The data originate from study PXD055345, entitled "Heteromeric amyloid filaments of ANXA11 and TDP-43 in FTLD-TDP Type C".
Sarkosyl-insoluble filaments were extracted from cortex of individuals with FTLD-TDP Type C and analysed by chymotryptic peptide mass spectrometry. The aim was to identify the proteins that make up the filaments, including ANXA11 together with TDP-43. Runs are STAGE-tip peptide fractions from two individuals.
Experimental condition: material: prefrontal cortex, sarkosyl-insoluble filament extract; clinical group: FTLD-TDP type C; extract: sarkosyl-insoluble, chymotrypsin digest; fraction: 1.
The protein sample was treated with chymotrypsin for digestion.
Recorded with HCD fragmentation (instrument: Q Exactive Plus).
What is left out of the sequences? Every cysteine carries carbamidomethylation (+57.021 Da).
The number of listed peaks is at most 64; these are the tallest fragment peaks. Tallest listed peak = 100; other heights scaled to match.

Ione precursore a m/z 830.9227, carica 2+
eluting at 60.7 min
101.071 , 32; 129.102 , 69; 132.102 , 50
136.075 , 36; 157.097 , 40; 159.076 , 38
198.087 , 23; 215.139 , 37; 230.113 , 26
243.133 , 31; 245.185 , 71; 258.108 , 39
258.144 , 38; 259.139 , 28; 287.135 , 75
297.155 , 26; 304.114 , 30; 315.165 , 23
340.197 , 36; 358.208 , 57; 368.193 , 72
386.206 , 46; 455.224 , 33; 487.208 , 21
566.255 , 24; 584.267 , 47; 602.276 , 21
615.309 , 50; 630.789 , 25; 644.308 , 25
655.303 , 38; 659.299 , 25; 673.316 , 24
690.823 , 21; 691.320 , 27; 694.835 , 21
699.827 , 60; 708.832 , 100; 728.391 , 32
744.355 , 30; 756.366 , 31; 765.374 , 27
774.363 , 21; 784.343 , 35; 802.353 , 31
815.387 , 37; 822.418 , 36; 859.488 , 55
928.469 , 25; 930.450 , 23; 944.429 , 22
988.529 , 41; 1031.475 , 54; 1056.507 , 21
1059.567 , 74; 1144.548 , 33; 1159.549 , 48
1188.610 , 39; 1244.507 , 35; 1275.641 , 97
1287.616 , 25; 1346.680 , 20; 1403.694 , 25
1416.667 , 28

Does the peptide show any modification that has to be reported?
Negative.

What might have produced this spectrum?
* VGTGASEAEKTGAQELL (98%)

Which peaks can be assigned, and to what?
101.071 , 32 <immonium Q>; 129.102 , 69 <a2>; 132.102 , 50 <y1>
136.075 , 36 <none>; 157.097 , 40 <b2>; 159.076 , 38 <int. GT>
198.087 , 23 <none>; 215.139 , 37 <int. EL-CO>; 230.113 , 26 <int. TGA>
243.133 , 31 <int. EL>; 245.185 , 71 <y2>; 258.108 , 39 <int. QE>
258.144 , 38 <b3>; 259.139 , 28 <none>; 287.135 , 75 <int. GTGA>
297.155 , 26 <b4-H2O>; 304.114 , 30 <none>; 315.165 , 23 <b4>
340.197 , 36 <none>; 358.208 , 57 <a5>; 368.193 , 72 <b5-H2O>
386.206 , 46 <b5>; 455.224 , 33 <b6-H2O>; 487.208 , 21 <none>
566.255 , 24 <none>; 584.267 , 47 <b7-H2O>; 602.276 , 21 <b7>
615.309 , 50 <none>; 630.789 , 25 <none>; 644.308 , 25 <b14²⁺>
655.303 , 38 <b8-H2O>; 659.299 , 25 <none>; 673.316 , 24 <b8>
690.823 , 21 <none>; 691.320 , 27 <none>; 694.835 , 21 <none>
699.827 , 60 <b15-H2O²⁺>; 708.832 , 100 <b15²⁺>; 728.391 , 32 <none>
744.355 , 30 <none>; 756.366 , 31 <b16-H2O²⁺>; 765.374 , 27 <b16²⁺>
774.363 , 21 <a9>; 784.343 , 35 <b9-H2O>; 802.353 , 31 <b9>
815.387 , 37 <none>; 822.418 , 36 <none>; 859.488 , 55 <y8>
928.469 , 25 <none>; 930.450 , 23 <b10>; 944.429 , 22 <none>
988.529 , 41 <y9>; 1031.475 , 54 <none>; 1056.507 , 21 <none>
1059.567 , 74 <y10>; 1144.548 , 33 <none>; 1159.549 , 48 <b13>
1188.610 , 39 <y11>; 1244.507 , 35 <none>; 1275.641 , 97 <y12>
1287.616 , 25 <b14>; 1346.680 , 20 <y13>; 1403.694 , 25 <y14>
1416.667 , 28 <b15>